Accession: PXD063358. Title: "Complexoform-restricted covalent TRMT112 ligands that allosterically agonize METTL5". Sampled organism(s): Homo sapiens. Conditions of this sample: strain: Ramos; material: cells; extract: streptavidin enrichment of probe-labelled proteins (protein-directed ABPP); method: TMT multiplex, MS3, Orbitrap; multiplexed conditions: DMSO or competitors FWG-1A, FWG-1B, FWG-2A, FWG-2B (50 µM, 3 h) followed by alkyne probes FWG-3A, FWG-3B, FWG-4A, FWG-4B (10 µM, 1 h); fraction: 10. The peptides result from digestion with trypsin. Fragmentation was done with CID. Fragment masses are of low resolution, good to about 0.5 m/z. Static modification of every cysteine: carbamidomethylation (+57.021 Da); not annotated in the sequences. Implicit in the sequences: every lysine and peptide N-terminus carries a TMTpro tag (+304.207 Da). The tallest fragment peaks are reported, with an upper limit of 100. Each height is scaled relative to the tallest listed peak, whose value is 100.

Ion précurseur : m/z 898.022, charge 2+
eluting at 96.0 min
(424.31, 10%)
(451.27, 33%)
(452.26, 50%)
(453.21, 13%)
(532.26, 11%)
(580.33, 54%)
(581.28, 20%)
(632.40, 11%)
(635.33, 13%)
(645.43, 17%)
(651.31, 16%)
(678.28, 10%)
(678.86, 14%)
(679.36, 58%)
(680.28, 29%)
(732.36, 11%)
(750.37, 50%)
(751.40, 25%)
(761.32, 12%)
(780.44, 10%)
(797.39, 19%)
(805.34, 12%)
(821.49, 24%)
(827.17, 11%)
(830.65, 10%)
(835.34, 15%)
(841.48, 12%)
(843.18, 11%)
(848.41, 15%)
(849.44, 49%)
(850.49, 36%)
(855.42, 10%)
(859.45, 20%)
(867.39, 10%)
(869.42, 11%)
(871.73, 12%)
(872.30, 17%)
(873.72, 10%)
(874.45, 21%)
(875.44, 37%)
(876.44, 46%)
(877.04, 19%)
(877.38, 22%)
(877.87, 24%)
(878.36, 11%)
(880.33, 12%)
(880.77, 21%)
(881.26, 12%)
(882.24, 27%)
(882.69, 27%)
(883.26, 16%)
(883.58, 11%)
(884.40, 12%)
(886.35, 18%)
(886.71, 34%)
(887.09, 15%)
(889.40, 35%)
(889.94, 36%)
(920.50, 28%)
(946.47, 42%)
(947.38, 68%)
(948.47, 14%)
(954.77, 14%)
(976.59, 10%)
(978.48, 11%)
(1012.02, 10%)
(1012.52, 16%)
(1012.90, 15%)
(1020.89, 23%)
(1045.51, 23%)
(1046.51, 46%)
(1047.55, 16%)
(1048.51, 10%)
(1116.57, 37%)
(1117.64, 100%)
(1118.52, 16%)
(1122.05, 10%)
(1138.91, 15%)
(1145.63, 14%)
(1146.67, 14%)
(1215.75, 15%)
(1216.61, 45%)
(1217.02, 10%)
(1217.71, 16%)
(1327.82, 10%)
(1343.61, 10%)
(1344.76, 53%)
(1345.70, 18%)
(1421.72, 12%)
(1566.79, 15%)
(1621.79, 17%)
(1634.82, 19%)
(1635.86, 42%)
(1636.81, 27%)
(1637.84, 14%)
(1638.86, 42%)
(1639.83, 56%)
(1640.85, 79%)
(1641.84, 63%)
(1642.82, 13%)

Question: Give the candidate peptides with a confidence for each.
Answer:
- FQVAVAGSVSGLVTR: confident, 99%

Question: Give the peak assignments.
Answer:
424.31	a1
452.26	b1
453.21	b1 iso1
580.33	b2
581.28	b2 iso1
632.40	y6
651.31	a3
679.36	b3
680.28	b3 iso1
732.36	b4-H2O
750.37	b4
751.40	b4 iso1
821.49	a5
849.44	b5
875.44	y9
889.94	p-NH3++
920.50	b6
946.47	y10
1045.51	y11
1046.51	b8-H2O
1116.57	y12
1145.63	b9-H2O
1215.75	y13
1343.61	y14

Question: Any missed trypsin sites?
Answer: No, none.

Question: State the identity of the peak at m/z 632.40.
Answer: The ion at m/z 632.40 is y6, corresponding to the last 6 residues (SGLVTR), charge 1+.

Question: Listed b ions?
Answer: b1, b2, b3, b4, b5 and b6.